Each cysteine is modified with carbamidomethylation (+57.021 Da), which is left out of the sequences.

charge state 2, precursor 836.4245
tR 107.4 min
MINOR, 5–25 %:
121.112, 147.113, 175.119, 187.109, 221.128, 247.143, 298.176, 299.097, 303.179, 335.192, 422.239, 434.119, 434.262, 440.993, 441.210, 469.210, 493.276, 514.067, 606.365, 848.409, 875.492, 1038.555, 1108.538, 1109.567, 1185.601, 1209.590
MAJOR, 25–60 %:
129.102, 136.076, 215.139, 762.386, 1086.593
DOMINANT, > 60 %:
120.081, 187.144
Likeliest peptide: TLTFTCDNILAFGAK, probability 99%
PTMs: only the fixed ones
Elemental formula: C75H118N18O23S
Theoretical neutral mass: 1670.8338 Da
Share of listed intensity explained: 49%
Bond coverage: 7 of 14
Precursor neutral mass: 1670.834 Da
Residues the ladder does not order: T1-L2, T3-F4, C6-I9, F12-A14
Fragment assignments: 147.11: y1, 422.24: y4, 493.28: y5, 606.37: y6, 1108.54: y10, 1209.59: y11, 215.14: b2, 129.10: y1-H2O, 298.18: b3-H2O, 187.14: a2, 120.08: imm F

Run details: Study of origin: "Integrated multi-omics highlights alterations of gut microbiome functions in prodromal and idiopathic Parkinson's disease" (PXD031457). The sample: organism: human gut metagenome; material: feces. Digest: trypsin. The spectra were recorded on Q Exactive HF.